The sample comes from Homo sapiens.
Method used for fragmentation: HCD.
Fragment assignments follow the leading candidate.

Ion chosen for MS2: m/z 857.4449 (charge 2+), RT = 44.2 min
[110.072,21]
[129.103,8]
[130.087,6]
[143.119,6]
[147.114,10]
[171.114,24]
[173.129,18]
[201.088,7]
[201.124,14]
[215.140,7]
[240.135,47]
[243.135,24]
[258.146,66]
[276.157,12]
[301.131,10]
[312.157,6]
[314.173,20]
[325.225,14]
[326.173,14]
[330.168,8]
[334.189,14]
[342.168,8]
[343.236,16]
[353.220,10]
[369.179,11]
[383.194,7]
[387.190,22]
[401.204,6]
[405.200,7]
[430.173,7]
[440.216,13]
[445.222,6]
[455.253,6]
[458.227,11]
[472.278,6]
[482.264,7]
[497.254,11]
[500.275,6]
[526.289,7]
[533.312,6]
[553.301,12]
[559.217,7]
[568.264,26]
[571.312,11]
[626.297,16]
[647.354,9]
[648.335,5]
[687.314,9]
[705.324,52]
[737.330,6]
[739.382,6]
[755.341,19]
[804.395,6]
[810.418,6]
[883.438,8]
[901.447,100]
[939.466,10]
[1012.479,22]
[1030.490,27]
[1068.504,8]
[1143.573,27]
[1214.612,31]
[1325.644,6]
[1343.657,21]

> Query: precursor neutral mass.
Neutral mass: 1712.875 Da; formula: (m/z − 1.00728) × 2.

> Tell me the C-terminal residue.
K = lysine.

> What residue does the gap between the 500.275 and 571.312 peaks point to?
A gap of 71.037 fits alanine (A), residue mass 71.037.

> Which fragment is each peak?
{"y1": 147.11, "y2": 276.16, "y3": 405.20, "y4": 568.26, "y5": 705.32, "y6": 804.40, "y7": 901.45, "y8": 1030.49, "y9": 1143.57, "y10": 1214.61, "y11": 1343.66, "b2": 171.11, "b3": 258.15, "b5": 500.28, "b6": 571.31, "y1-H2O": 129.10, "y1-NH3": 130.09, "y3-H2O": 387.19, "y5-H2O": 687.31, "y7-H2O": 883.44, "y8-H2O": 1012.48, "y11-H2O": 1325.64, "b3-H2O": 240.14, "b4-H2O": 353.22, "b5-H2O": 482.26, "b6-H2O": 553.30, "a2": 143.12, "a5": 472.28, "internal SL-CO": 173.13, "internal EA": 201.09, "internal SL": 201.12, "internal LE-CO": 215.14, "internal LE": 243.14, "internal HY": 301.13, "internal SLE-H2O": 312.16, "internal LEA": 314.17, "internal EPV": 326.17, "internal SLE": 330.17, "internal PVH": 334.19, "internal SLEA": 401.20, "internal HYE": 430.17, "internal PVHY": 497.25, "internal HYEE": 559.22, "internal PVHYE": 626.30, "internal PVHYEE": 755.34, "H immonium": 110.07}

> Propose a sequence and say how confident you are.
#1 LGSLEALEPVHYEEK: 0.99

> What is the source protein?
Amine oxidase [flavin-containing] B (MAOB, P27338), residues 372 to 386.

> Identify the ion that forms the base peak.
The signal at m/z 901.447 is annotated y7: the last 7 residues (PVHYEEK), charge 1+.